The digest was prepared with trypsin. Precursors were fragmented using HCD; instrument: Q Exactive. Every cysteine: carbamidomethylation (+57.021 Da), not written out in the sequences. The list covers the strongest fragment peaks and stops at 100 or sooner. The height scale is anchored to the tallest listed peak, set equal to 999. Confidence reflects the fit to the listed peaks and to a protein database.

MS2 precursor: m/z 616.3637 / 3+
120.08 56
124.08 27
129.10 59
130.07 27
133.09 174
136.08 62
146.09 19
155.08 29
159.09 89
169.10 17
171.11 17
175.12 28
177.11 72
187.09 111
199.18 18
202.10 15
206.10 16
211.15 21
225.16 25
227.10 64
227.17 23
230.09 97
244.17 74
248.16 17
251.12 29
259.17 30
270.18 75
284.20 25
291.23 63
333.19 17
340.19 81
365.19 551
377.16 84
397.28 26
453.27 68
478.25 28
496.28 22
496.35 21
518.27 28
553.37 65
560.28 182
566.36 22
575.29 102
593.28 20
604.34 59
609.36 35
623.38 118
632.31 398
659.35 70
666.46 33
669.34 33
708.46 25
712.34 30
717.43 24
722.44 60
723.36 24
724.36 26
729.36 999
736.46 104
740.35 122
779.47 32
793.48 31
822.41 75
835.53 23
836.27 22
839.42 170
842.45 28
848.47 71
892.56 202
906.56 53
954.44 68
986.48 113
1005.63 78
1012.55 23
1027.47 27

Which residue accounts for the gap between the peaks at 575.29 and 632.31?
Spacing 57.02 -> glycine (G), residue mass 57.02.

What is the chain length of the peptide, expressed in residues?
A total of 19 residues.

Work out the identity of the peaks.
175.12 [y1]; 518.27 [y5]; 575.29 [y6]; 632.31 [y7]; 729.36 [y8]; 365.19 [y8^2]; 842.45 [y9]; 1012.55 [y11]; 171.11 [b2]; 270.18 [b3]; 496.28 [b5]; 609.36 [b6]; 722.44 [b7]; 835.53 [b8]; 892.56 [b9]; 1005.63 [b10]; 251.12 [y5-NH3^2]; 712.34 [y8-NH3]; 155.08 [int. PG]; 199.18 [int. IL-CO]; 211.15 [int. IP]; 227.10 [int. PE]; 227.17 [int. IL]; 284.20 [int. LLG]; 340.19 [int. PEI]; 397.28 [int. ILLG]; 453.27 [int. PEIL]; 566.36 [int. PEILL]; 623.38 [int. PEILLG]

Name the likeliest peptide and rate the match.
LGVPEILLGIIPGGGGTQR [99%]

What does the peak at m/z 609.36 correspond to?
Identity of m/z 609.36: b6 - the first 6 residues (LGVPEI), charge 1+.

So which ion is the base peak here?
m/z 729.36: y8, the last 8 residues (PGGGGTQR), charge 1+.

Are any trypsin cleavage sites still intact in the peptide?
None present.